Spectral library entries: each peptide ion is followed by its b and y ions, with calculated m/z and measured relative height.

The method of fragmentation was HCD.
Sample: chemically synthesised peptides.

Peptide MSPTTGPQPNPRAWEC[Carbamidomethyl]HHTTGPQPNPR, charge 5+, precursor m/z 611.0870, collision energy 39
1) 175.12 / 10 "y1"
2) 219.08 / 8 "b2"
3) 242.14 / 11 "y4++"
4) 272.17 / 23 "y2"
5) 386.21 / 9 "y3"
6) 417.18 / 1 "b4"
7) 483.27 / 100 "y4"
8) 552.78 / 3 "y10++"
9) 575.25 / 3 "b6"
10) 611.33 / 5 "y5"
11) 672.30 / 2 "b7"
12) 708.38 / 3 "y6"
13) 751.36 / 3 "y19+++"
14) 765.40 / 5 "y7"
15) 800.36 / 1 "b8"
16) 826.39 / 1 "y21+++"
17) 866.45 / 6 "y8"
18) 927.42 / 1 "b25+++"
19) 967.50 / 7 "y9"
20) 1011.46 / 1 "b10"
21) 1104.55 / 2 "y10"
22) 1126.53 / 1 "y19++"

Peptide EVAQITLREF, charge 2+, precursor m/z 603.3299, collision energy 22
1) 166.09 / 8 "y1"
2) 229.12 / 25 "b2"
3) 295.13 / 6 "y2"
4) 300.16 / 8 "b3"
5) 333.18 / 1 "y5++"
6) 389.73 / 1 "y6++"
7) 428.21 / 17 "b4"
8) 451.23 / 23 "y3"
9) 453.76 / 9 "y7++"
10) 456.27 / 3 "b8++"
11) 489.27 / 18 "y8++"
12) 520.79 / 12 "b9++"
13) 538.81 / 2 "y9++"
14) 541.30 / 15 "b5"
15) 564.31 / 21 "y4"
16) 642.35 / 4 "b6"
17) 665.36 / 100 "y5"
18) 755.43 / 2 "b7"
19) 778.45 / 66 "y6"
20) 906.50 / 24 "y7"
21) 911.53 / 9 "b8"
22) 977.54 / 45 "y8"
23) 1040.57 / 4 "b9"
24) 1076.61 / 1 "y9"

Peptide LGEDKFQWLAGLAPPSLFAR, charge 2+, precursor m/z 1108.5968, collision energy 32
1) 171.11 / 3 "b2"
2) 175.12 / 6 "y1"
3) 246.16 / 3 "y2"
4) 300.16 / 2 "b3"
5) 393.22 / 6 "y3"
6) 415.18 / 14 "b4"
7) 506.31 / 1 "y4"
8) 543.28 / 12 "b5"
9) 593.34 / 1 "y5"
10) 690.35 / 21 "b6"
11) 787.45 / 100 "y7"
12) 818.40 / 18 "b7"
13) 858.48 / 36 "y8"
14) 901.51 / 2 "y16++"
15) 971.57 / 9 "y9"
16) 1004.48 / 13 "b8"
17) 1028.59 / 47 "y10"
18) 1099.63 / 54 "y11"
19) 1117.57 / 12 "b9"
20) 1188.60 / 11 "b10"
21) 1212.71 / 34 "y12"
22) 1245.63 / 4 "b11"
23) 1358.71 / 7 "b12"
24) 1398.79 / 27 "y13"
25) 1429.75 / 13 "b13"
26) 1526.85 / 16 "y14"
27) 1673.92 / 8 "y15"

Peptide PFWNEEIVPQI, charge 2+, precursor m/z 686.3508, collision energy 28
1) 132.10 / 5 "y1"
2) 260.16 / 8 "y2"
3) 357.21 / 100 "y3"
4) 545.25 / 7 "b4"
5) 674.29 / 8 "b5"
6) 803.34 / 31 "b6"
7) 916.42 / 30 "b7"
8) 1015.49 / 32 "b8"

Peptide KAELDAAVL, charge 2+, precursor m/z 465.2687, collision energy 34
1) 132.10 / 100 "y1"
2) 200.14 / 3 "b2"
3) 231.17 / 23 "y2"
4) 279.15 / 1 "b5++"
5) 302.21 / 1 "y3"
6) 314.67 / 3 "b6++"
7) 329.18 / 8 "b3"
8) 350.19 / 1 "b7++"
9) 442.27 / 7 "b4"
10) 557.29 / 16 "b5"
11) 628.33 / 36 "b6"
12) 699.37 / 95 "b7"
13) 798.44 / 22 "b8"

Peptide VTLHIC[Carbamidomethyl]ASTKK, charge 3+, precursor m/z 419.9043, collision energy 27
1) 147.11 / 7 "y1"
2) 201.12 / 8 "b2"
3) 232.15 / 1 "y4++"
4) 275.21 / 2 "y2"
5) 347.68 / 1 "y6++"
6) 362.69 / 1 "b6++"
7) 376.26 / 2 "y3"
8) 404.22 / 2 "y7++"
9) 451.27 / 2 "b4"
10) 463.29 / 4 "y4"
11) 472.75 / 47 "y8++"
12) 529.29 / 42 "y9++"
13) 534.32 / 6 "y5"
14) 564.35 / 1 "b5"
15) 579.82 / 100 "y10++"
16) 694.36 / 13 "y6"
17) 724.38 / 1 "b6"
18) 795.42 / 1 "b7"
19) 807.44 / 18 "y7"
20) 944.50 / 5 "y8"

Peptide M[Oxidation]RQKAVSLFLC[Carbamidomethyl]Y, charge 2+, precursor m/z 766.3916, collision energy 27
1) 182.08 / 6 "y1"
2) 304.14 / 4 "b2"
3) 342.11 / 100 "y2"
4) 365.71 / 1 "b6++"
5) 409.22 / 1 "b7++"
6) 432.20 / 3 "b3"
7) 455.20 / 21 "y3"
8) 465.76 / 10 "b8++"
9) 539.30 / 22 "b9++"
10) 560.30 / 7 "b4"
11) 595.84 / 29 "b10++"
12) 631.33 / 11 "b5"
13) 675.85 / 21 "b11++"
14) 715.35 / 2 "y5"
15) 730.40 / 34 "b6"
16) 802.38 / 4 "y6"
17) 817.43 / 7 "b7"
18) 930.52 / 24 "b8"
19) 972.49 / 1 "y8"
20) 1077.59 / 30 "b9"
21) 1190.67 / 41 "b10"

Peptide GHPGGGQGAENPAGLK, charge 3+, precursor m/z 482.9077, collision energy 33
1) 147.11 / 27 "y1"
2) 159.11 / 2 "y3++"
3) 195.09 / 40 "b2"
4) 232.11 / 3 "b6++"
5) 243.16 / 17 "y5++"
6) 260.20 / 8 "y2"
7) 296.14 / 17 "b7++"
8) 317.22 / 24 "y3"
9) 324.65 / 17 "b8++"
10) 360.16 / 5 "b9++"
11) 388.26 / 8 "y4"
12) 406.18 / 8 "b5"
13) 463.20 / 24 "b6"
14) 485.31 / 100 "y5"
15) 591.26 / 21 "b7"
16) 599.35 / 61 "y6"
17) 626.82 / 8 "y14++"
18) 648.28 / 68 "b8"
19) 719.32 / 22 "b9"
20) 728.39 / 71 "y7"
21) 799.43 / 14 "y8"
22) 848.36 / 10 "b10"
23) 856.45 / 32 "y9"
24) 962.41 / 5 "b11"